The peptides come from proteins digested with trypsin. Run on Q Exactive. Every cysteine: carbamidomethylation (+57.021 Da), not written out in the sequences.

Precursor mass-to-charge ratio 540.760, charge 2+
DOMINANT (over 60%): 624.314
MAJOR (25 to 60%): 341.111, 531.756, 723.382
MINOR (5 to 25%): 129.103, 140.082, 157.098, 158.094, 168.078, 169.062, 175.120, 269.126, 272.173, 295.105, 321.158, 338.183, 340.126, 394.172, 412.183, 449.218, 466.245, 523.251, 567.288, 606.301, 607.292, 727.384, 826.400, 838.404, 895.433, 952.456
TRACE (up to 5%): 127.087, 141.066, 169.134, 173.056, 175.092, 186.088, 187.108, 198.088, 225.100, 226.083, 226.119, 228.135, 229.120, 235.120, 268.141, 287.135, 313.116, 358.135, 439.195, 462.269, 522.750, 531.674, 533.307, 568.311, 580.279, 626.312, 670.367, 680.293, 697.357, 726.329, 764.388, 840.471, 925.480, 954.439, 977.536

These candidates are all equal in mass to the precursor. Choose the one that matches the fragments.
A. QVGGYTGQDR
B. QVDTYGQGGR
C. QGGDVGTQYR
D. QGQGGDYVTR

Pick C, QGGDVGTQYR.

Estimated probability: 0.99
Assigned peaks: internal VG-CO at 129.10 | internal VG at 157.10 | a2 at 158.09 | b2-H2O at 168.08 | b2-NH3 at 169.06 | internal GD at 173.06 | y1 at 175.12 | b2 at 186.09 | b3-H2O at 225.10 | b3-NH3 at 226.08 | internal GTQ-H2O at 269.13 | internal GTQ at 287.14 | y2-NH3 at 321.16 | y2 at 338.18 | b4-H2O at 340.13 | b4-NH3 at 341.11 | b4 at 358.14 | b5-H2O at 439.20 | y3-NH3 at 449.22 | y3 at 466.25 | parent-H2O²⁺ at 531.76 | y4 at 567.29 | y5-H2O at 606.30 | y5-NH3 at 607.29 | y5 at 624.31 | y6 at 723.38 | y7 at 838.40 | y8 at 895.43 | y9 at 952.46